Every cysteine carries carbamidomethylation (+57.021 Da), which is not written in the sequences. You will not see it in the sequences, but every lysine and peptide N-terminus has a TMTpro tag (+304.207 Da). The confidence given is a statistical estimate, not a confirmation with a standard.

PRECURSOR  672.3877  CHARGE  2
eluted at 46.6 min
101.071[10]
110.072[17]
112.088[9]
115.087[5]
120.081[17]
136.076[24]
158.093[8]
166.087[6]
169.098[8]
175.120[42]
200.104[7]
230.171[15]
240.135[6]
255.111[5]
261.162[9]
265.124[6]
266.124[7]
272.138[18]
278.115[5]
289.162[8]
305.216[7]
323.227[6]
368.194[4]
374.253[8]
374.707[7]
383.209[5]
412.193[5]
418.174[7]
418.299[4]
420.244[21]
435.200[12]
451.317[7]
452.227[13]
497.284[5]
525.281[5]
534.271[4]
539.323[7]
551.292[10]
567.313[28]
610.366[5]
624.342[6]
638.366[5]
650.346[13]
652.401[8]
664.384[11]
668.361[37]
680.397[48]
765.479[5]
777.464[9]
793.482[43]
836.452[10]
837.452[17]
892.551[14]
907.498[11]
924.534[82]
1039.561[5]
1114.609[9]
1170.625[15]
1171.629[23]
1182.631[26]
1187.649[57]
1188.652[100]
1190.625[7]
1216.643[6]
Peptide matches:
1. DFLLVYNR [99%]
PTMs: only the fixed ones | Elemental formula: C57[13C]7H99N13[15N]2O16 | Matched intensity: 47% | Backbone bonds with an ion: 7 of 7 | Order taken from the database: none
Ions assigned: 112.09 -> R-17 immonium, 120.08 -> F immonium, 136.08 -> Y immonium, 158.09 -> y1-17, 175.12 -> y1, 261.16 -> FL internal, 272.14 -> y2-17, 278.12 -> YN internal, 289.16 -> y2, 305.22 -> intact tag, 420.24 -> b1, 435.20 -> y3-17, 452.23 -> y3, 534.27 -> y4-17, 539.32 -> a2, 551.29 -> y4, 567.31 -> b2, 652.40 -> a3, 664.38 -> y5, 680.40 -> b3, 777.46 -> y6, 793.48 -> b4, 892.55 -> b5, 924.53 -> y7

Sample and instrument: The sample was sourced from Mus musculus. Proteins were proteolysed with trypsin. Measured on Orbitrap Fusion Lumos.